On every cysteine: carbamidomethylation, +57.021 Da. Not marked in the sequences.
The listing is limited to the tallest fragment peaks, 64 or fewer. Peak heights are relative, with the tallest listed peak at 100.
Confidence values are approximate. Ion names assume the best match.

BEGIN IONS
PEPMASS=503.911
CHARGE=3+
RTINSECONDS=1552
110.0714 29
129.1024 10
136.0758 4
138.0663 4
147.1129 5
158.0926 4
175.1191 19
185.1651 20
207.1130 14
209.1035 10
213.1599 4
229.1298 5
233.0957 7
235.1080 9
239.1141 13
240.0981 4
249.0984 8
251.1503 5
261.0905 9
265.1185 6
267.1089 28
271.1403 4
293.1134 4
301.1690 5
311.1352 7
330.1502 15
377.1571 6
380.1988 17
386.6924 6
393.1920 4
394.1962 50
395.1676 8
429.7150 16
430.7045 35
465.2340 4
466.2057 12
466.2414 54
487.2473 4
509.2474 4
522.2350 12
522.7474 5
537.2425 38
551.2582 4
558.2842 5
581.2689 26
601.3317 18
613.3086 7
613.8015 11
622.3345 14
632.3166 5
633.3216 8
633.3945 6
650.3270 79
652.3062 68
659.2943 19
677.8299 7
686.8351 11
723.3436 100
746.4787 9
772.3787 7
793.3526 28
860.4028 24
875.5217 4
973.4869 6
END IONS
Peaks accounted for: 175.1191 [y1] | 466.2414 [y4] | 581.2689 [y5] | 652.3062 [y6] | 723.3436 [y7] | 860.4028 [y8] | 430.7045 [y8^2] | 973.4869 [y9] | 487.2473 [y9^2] | 558.2842 [y11^2] | 686.8351 [y13^2] | 267.1089 [b2] | 395.1676 [b3] | 466.2057 [b4] | 537.2425 [b5] | 650.3270 [b6] | 394.1962 [b7^2] | 429.7150 [b8^2] | 465.2340 [b9^2] | 522.7474 [b10^2] | 551.2582 [b11^2] | 158.0926 [y1-NH3] | 229.1298 [y2-NH3] | 613.3086 [y12-H2O^2] | 613.8015 [y12-NH3^2] | 677.8299 [y13-H2O^2] | 249.0984 [b2-H2O] | 377.1571 [b3-H2O] | 632.3166 [b6-H2O] | 239.1141 [a2] | 509.2474 [a5] | 622.3345 [a6] | 209.1035 [int. HA] | 251.1503 [int. LH] | 271.1403 [int. QAA] | 110.0714 [H immonium] | 136.0758 [Y immonium]
Peptide call: HEQAALHAADGYAR (prob. 0.99)
Mods: none; Molecular formula: C64H96N22O21; Share of listed intensity explained: 74%; Taxon: Sulfurospirillum multivorans
Probably co-isolated: SFIHESMR (2+), giving 235.1080 [b2] | 393.1920 [y3] | 522.2350 [y4] | 659.2943 [y5] | 772.3787 [y6]

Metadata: Organisms in this study: Sulfurospirillum multivorans and Sulfurospirillum cavolei NBRC 109482. Proteomics of Sulfurospirillum multivorans and Sulfurospirillum cavolei to study fermentative hydrogen production. Cells were grown on pyruvate alone (fermentation) or pyruvate with fumarate as electron acceptor (respiration), and their proteomes were compared to identify the hydrogenase and enzymes involved in fermentation. Sample conditions: material: cells; extract: crude extract, short SDS gel cleanup. Cleaved with trypsin. Mass spectrometer Orbitrap Fusion, fragmentation HCD.